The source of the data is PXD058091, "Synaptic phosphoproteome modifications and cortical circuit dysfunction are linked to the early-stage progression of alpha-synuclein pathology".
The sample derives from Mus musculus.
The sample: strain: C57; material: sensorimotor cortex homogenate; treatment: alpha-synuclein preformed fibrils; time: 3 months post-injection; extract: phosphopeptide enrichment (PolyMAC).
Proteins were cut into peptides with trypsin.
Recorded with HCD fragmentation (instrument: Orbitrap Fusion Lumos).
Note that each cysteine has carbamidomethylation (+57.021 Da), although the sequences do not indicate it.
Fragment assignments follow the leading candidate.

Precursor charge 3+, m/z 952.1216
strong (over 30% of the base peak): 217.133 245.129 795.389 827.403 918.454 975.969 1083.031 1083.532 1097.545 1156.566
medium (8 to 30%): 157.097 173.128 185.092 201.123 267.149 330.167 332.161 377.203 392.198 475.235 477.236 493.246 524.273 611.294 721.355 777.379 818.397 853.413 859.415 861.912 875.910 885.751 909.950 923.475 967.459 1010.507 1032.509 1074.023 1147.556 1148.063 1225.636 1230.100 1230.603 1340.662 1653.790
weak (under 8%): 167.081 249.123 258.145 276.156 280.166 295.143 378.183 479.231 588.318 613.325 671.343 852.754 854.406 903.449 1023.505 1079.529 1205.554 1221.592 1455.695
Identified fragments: y2 at 276.16, y3 at 377.20, y4 at 524.27, y5 at 611.29, y7 at 795.39, y8 at 923.48, y9 at 1010.51, y10 at 1097.55, y11 at 1225.64, y11²⁺ at 613.33, y12 at 1340.66, y13 at 1455.70, y15 at 1653.79, y15²⁺ at 827.40, y17²⁺ at 967.46, y21²⁺ at 1205.55, b2 at 201.12, y2-H2O at 258.15, y7-H2O at 777.38, y10-H2O at 1079.53, y15-H2O²⁺ at 818.40, y16-H3PO4²⁺ at 861.91, y17-H3PO4²⁺ at 918.45, y18-H3PO4²⁺ at 975.97, y19-H3PO4²⁺ at 1032.51, y20-H3PO4²⁺ at 1083.03, y21-H3PO4²⁺ at 1156.57, y22-H3PO4²⁺ at 1230.10, b3-H2O at 280.17, b8-H2O at 903.45, a2 at 173.13, int SP-CO at 157.10, int SP-H2O at 167.08, int SP at 185.09, int PF-CO at 217.13, int PF at 245.13, int FT at 249.12, int FF-CO at 267.15, int FF at 295.14, int TLD at 330.17, int SPF at 332.16, int PFF at 392.20, int FTLD at 477.24, int SPFF at 479.23, int PFFT at 493.25, int PFFTLD at 721.36, y20-H3PO4²⁺ 13C at 1083.53, y22-H3PO4²⁺ 13C at 1230.60
Proposed peptide: LSPFFTLDLS[Phospho]PTDDKSSKPSSFTEK 0.99
Modifications: phosphorylation on S10
Elemental formula: C125H193N28O46P
Share of listed intensity explained: 86%
Bonds covered: 15 of 24
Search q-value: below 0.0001
From protein: Rho GTPase-activating protein 32 (Arhgap32, Q811P8)
Location: 862-886
Measured neutral mass: 2853.343 Da
Order not shown by the fragments: L1-S2, P3-F4, F5-D8, L9-S10, P11-T12, P19-S20, E24-K25